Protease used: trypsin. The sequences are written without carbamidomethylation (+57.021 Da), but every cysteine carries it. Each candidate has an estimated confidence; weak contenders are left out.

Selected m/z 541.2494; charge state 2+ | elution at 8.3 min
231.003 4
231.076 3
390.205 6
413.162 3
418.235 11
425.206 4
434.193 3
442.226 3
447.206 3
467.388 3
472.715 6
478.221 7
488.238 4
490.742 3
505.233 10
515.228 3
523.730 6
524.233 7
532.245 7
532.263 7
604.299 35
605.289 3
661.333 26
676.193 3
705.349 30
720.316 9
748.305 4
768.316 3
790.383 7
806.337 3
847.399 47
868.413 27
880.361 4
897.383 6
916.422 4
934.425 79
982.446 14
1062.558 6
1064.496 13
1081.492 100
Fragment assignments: y3 (418.235), y5 (661.333), y7 (847.399), y8 (934.425), y8-H2O (916.422), p-H2O++ (532.245), p (1081.492), internal-GWDR (515.228)
Suggested sequence: FSGEGWDRK
Confidence: 0.98
Chemical formula: C48H68N14O15
Precursor mass error: -13.5 ppm
Share of listed intensity explained: 53%
Cleavages seen: 4 of 8
Residues whose order the peaks leave open: G3-E4, G5-W6, D7-K9